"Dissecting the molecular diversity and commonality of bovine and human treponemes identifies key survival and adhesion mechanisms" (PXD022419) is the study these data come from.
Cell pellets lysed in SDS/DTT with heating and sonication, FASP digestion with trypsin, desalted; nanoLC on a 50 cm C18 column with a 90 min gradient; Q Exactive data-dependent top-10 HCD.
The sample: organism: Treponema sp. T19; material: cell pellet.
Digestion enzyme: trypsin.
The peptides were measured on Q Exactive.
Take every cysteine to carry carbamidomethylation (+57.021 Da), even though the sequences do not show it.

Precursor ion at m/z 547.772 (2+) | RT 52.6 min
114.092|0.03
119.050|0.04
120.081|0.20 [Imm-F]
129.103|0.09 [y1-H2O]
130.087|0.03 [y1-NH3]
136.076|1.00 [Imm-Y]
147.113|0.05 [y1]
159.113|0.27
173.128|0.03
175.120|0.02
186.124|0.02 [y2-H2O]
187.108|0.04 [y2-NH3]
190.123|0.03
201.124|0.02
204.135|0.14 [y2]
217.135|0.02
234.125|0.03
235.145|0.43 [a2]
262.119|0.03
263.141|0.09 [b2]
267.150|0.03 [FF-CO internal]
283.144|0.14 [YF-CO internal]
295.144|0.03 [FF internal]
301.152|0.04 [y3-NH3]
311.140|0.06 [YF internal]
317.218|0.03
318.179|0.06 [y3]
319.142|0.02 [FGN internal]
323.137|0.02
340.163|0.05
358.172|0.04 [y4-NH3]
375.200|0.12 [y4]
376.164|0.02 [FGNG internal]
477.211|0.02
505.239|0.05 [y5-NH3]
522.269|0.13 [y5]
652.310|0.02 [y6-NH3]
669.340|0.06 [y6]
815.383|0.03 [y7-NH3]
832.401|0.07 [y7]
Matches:
* YVYFFGNGK, 0.99
Molecular formula: C55H71N11O13 | Share of listed intensity explained: 83% | Backbone bonds with an ion: 7 of 8